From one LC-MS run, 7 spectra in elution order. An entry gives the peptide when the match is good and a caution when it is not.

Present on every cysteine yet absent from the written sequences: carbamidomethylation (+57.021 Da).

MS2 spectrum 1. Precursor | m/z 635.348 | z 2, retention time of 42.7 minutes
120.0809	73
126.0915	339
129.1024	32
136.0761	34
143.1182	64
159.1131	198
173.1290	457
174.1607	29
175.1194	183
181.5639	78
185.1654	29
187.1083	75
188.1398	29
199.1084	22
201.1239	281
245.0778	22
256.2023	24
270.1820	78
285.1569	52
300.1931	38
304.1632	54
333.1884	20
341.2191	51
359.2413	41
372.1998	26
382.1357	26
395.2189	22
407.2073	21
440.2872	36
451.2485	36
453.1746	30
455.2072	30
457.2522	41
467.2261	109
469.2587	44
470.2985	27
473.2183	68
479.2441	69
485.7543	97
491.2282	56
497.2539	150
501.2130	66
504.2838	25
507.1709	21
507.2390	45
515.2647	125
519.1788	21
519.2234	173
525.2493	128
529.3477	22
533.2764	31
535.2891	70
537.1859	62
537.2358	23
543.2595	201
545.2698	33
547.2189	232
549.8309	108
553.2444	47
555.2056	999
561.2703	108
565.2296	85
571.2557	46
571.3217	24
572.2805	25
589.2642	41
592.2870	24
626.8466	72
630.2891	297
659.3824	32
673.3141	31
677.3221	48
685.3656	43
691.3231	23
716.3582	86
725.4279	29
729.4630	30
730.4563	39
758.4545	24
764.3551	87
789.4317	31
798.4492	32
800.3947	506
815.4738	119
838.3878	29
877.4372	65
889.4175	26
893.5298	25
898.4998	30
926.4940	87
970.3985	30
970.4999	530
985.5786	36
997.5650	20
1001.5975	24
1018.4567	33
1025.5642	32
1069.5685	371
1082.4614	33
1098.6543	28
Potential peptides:
1. SLVK(+42.01)K(+42.01)YYER	probable
Intensity explained: 40%; From protein: Elongator complex protein 4 (ELP4, Q02884); Neutral mass: 1268.681 Da
Assignments:
  126.0915 imm. K(ac)-NH3
  136.0761 imm. Y
  143.1182 imm. K(ac)
  173.1290 a2
  175.1194 y1
  201.1239 b2
  300.1931 b3
  304.1632 y2
  440.2872 VK(+42.01)K(+42.01) internal
  467.2261 y3
  470.2985 b4
  485.7543 y6²⁺
  504.2838 K(+42.01)K(+42.01)Y internal
  535.2891 y7²⁺
  630.2891 y4
  800.3947 y5
  970.4999 y6
  1069.5685 y7

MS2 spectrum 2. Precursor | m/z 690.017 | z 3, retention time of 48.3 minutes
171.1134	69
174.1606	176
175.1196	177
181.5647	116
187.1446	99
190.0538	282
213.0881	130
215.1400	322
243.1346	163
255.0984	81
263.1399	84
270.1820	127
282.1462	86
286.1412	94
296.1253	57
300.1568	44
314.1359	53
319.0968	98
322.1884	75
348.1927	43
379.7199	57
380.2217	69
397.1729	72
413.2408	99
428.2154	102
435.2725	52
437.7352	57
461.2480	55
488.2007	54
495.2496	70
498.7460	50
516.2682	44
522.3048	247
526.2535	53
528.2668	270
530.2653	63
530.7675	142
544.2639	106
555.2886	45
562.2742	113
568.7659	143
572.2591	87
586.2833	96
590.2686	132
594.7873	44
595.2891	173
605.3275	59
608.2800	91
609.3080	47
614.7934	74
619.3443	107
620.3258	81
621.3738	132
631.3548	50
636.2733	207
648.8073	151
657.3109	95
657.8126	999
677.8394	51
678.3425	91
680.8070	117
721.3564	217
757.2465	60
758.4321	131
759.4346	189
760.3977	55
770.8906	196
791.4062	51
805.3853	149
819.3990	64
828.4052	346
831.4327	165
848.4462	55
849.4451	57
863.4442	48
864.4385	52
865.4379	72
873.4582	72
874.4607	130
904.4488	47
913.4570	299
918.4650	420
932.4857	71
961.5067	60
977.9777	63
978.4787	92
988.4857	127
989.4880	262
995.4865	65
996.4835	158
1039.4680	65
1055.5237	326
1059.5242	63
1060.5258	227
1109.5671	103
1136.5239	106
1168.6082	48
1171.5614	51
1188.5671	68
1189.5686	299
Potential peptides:
1. LEK(+42.01)DVSDAIHSAEK(+42.01)AQSR	probable
Intensity explained: 32%; From protein: RHO GTPase-activating protein RGD1 (RGD1, P38339); Neutral mass: 2067.029 Da
Assignments:
  175.1196 y1
  215.1400 a2
  243.1346 b2
  300.1568 DAI internal
  322.1884 AIH internal
  413.2408 b3
  461.2480 y4
  498.7460 b9-NH3²⁺
  528.2668 b4
  609.3080 y16³⁺
  620.3258 y11²⁺
  631.3548 y5
  677.8394 y12²⁺
  721.3564 y13²⁺
  760.3977 y6
  770.8906 y14²⁺
  819.3990 y15-H2O²⁺
  828.4052 y15²⁺
  831.4327 y7
  904.4488 y16-H2O²⁺
  913.4570 y16²⁺
  918.4650 y8
  977.9777 y17²⁺
  978.4787 y17²⁺ isotope
  996.4835 b9-NH3
  1055.5237 y9
  1168.6082 y10

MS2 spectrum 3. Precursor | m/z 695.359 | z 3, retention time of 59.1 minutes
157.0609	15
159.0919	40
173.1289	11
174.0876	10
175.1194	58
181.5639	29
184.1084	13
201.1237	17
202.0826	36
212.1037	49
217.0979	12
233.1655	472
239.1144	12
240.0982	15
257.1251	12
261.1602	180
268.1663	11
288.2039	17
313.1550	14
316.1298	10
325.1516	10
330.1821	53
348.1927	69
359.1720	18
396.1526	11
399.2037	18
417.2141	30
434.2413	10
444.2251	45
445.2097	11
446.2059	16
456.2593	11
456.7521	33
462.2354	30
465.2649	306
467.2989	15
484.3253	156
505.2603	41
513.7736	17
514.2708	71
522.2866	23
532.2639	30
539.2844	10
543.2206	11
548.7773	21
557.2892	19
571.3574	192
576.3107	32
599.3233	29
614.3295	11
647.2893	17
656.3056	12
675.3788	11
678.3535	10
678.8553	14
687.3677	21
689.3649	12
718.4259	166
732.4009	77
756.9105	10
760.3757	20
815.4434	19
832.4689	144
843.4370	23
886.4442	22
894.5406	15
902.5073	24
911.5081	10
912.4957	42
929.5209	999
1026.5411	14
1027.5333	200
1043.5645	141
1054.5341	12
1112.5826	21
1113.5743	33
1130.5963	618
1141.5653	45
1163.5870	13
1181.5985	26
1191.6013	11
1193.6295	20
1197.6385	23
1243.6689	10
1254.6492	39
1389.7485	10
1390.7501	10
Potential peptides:
1. QQWETTLK(+42.01)PK(+42.01)LDHYGR	uncertain
Neutral mass: 2083.055 Da
Assignments:
  159.0919 imm. W
  175.1194 y1
  239.1144 b2-H2O
  240.0982 b2-NH3
  257.1251 b2
  505.2603 y8-H2O²⁺
  514.2708 y8²⁺
  532.2639 y4
  599.3233 y9²⁺
  647.2893 y5
  756.9105 y12²⁺
  760.3757 y6
  1027.5333 y8
  1197.6385 y9

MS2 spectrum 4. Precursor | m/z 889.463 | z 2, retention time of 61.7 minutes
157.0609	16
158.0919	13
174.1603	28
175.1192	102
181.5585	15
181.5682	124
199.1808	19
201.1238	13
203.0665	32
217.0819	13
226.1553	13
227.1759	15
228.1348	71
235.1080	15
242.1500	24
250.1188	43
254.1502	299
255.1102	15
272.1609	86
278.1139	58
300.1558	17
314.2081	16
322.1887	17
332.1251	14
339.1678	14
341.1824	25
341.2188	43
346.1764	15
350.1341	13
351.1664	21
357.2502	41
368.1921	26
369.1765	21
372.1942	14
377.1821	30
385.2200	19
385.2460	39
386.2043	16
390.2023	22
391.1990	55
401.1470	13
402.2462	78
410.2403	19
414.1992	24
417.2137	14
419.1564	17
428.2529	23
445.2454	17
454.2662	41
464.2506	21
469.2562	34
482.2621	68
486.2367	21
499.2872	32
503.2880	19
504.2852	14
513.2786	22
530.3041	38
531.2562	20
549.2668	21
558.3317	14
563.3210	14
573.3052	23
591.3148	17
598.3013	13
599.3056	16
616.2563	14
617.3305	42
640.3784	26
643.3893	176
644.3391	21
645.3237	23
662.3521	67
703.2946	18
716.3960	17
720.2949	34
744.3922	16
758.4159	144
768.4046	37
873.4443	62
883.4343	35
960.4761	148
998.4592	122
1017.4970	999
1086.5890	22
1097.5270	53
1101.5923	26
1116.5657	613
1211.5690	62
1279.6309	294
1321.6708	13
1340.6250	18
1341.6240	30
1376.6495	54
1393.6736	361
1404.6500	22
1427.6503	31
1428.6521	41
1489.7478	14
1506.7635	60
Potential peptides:
1. ASLLNYVGSDDLQGK(+42.01)R	secure
Intensity explained: 73%; From protein: Hydroxymethylglutaryl-CoA synthase (ERG13, P54839); Neutral mass: 1776.911 Da
Assignments:
  158.0919 y1-NH3
  175.1192 y1
  199.1808 LL-CO internal
  201.1238 SL internal
  203.0665 SD internal
  227.1759 LL internal
  228.1348 LN internal
  242.1500 LQ internal
  250.1188 NY-CO internal
  254.1502 b3-H2O
  272.1609 b3
  278.1139 NY internal
  314.2081 SLL internal
  341.2188 LLN internal
  357.2502 a4
  377.1821 NYV internal
  385.2200 y3-NH3
  385.2460 b4
  391.1990 LNY internal
  402.2462 y3
  414.1992 DLQG internal
  428.2529 SLLN internal
  482.2621 b5-NH3
  499.2872 b5
  504.2852 LLNY internal
  513.2786 y4-NH3
  530.3041 y4
  643.3893 y5
  644.3391 b6-H2O
  645.3237 b6-NH3
  662.3521 b6
  744.3922 b7-NH3
  758.4159 y6
  873.4443 y7
  960.4761 y8
  1017.4970 y9
  1116.5657 y10
  1279.6309 y11
  1393.6736 y12
  1506.7635 y13

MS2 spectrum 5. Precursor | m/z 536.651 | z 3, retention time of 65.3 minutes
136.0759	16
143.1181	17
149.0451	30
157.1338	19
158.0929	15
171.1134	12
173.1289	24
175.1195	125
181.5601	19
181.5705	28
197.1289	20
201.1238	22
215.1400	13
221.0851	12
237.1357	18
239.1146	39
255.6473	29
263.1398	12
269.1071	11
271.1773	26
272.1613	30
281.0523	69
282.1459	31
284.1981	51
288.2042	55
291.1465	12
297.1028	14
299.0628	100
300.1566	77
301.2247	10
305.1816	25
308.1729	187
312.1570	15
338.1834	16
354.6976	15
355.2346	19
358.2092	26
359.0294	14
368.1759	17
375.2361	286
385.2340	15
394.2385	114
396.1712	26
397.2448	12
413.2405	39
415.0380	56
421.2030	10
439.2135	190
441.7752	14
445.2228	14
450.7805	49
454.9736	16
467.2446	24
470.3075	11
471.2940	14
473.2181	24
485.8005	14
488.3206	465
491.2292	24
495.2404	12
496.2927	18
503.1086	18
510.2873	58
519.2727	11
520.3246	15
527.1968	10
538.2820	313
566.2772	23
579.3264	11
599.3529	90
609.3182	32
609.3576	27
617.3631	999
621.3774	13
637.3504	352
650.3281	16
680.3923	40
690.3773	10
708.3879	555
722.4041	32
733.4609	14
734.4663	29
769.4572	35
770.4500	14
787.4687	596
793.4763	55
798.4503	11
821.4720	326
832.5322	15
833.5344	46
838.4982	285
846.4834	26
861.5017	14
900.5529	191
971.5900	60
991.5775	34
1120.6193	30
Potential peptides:
1. K(+42.01)HMVVALK(+42.01)ELSIR	probable
Intensity explained: 81%; From protein: Acetyl-CoA carboxylase (ACC1, Q00955); Neutral mass: 1606.931 Da
Assignments:
  143.1181 a1
  158.0929 y1-NH3
  171.1134 VA internal
  173.1289 LS-CO internal
  175.1195 y1
  201.1238 LS internal
  269.1071 HM internal
  271.1773 y2-NH3
  272.1613 K(+42.01)E-CO internal
  282.1459 K(+42.01)E-H2O internal
  284.1981 LK(+42.01) internal
  288.2042 y2
  291.1465 b2-NH3
  300.1566 K(+42.01)E internal
  308.1729 b2
  354.6976 b6²⁺
  355.2346 ALK(+42.01) internal
  358.2092 y3-NH3
  368.1759 HMV internal
  375.2361 y3
  385.2340 y6-H2O²⁺
  394.2385 y6²⁺
  413.2405 LK(+42.01)E internal
  421.2030 b3-H2O
  439.2135 b3
  441.7752 y7-H2O²⁺
  450.7805 y7²⁺
  467.2446 HMVV internal
  470.3075 y4-H2O
  471.2940 y4-NH3
  488.3206 y4
  496.2927 b8²⁺
  510.2873 a4
  538.2820 b4
  599.3529 y5-H2O
  609.3576 a5
  617.3631 y5
  637.3504 b5
  680.3923 a6
  690.3773 b6-H2O
  708.3879 b6
  769.4572 y6-H2O
  770.4500 y6-NH3
  787.4687 y6
  793.4763 a7
  821.4720 b7
  900.5529 y7
  971.5900 y8
  991.5775 b8
  1120.6193 b9

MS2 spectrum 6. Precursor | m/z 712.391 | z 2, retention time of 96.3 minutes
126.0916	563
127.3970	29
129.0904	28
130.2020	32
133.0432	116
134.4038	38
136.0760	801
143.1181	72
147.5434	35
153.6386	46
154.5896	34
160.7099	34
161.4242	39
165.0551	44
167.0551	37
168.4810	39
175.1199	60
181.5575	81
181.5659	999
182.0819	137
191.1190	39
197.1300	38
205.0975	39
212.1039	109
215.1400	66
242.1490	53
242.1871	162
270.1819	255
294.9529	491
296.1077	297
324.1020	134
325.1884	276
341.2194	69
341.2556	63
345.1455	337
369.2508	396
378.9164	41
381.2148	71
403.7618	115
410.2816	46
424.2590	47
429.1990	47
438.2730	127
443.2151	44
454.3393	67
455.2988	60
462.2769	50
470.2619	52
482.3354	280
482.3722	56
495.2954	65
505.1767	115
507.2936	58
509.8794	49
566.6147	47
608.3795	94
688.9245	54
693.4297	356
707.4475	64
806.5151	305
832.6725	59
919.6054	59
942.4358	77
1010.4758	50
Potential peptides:
1. K(+42.01)VVIPNLLCYY	secure
Intensity explained: 62%; From protein: 26S proteasome regulatory subunit RPN3 (RPN3, P40016); Neutral mass: 1422.767 Da
Assignments:
  126.0916 imm. K(ac)-NH3
  133.0432 imm. C(cam)
  136.0760 imm. Y
  143.1181 a1
  182.0819 y1
  212.1039 PN internal
  242.1871 a2
  270.1819 b2
  296.1077 CY-CO internal
  324.1020 CY internal
  325.1884 IPN internal
  341.2194 NLL internal
  341.2556 a3
  345.1455 y2
  369.2508 b3
  403.7618 b7²⁺
  424.2590 VIPN internal
  438.2730 IPNL internal
  454.3393 a4
  482.3354 b4
  505.1767 y3
  693.4297 b6
  806.5151 b7
  919.6054 b8
  942.4358 y7

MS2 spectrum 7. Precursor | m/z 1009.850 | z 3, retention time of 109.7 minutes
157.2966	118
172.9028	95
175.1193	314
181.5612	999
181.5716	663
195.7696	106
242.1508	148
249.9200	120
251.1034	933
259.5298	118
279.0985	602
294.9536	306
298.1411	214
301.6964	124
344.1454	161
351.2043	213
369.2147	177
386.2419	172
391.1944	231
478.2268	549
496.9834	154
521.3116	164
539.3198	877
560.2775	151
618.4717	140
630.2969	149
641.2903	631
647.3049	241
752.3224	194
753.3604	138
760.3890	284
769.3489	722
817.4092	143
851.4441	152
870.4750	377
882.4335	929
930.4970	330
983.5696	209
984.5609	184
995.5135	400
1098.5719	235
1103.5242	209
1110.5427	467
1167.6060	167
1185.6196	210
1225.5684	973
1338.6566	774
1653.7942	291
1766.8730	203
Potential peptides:
1. DYIPTK(+42.01)K(+42.01)PYALDSLLDDLLQYSSER	probable
Intensity explained: 66%; From protein: tRNA (guanine(10)-N(2))-methyltransferase (TRM11, Q12463); Neutral mass: 3026.528 Da
Assignments:
  175.1193 y1
  242.1508 LQ internal
  251.1034 a2
  279.0985 b2
  344.1454 LDD internal
  351.2043 PTK(+42.01)-H2O internal
  369.2147 PTK(+42.01) internal
  391.1944 y3
  478.2268 y4
  539.3198 PTK(+42.01)K(+42.01) internal
  641.2903 y5
  647.3049 PYALDS internal
  752.3224 y6-NH3
  760.3890 b6
  769.3489 y6
  882.4335 y7
  930.4970 b7
  995.5135 y8
  1110.5427 y9
  1185.6196 b20-NH3²⁺
  1225.5684 y10
  1338.6566 y11
  1653.7942 y14
  1766.8730 y15

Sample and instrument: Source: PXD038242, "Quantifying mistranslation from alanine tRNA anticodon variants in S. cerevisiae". The sample originates from Saccharomyces cerevisiae. Conditions of this sample: material: cells; medium: medium lacking leucine and uracil. Peptides were generated by digestion with trypsin. For these measurements the instrument was Orbitrap Eclipse and fragmentation was done by HCD.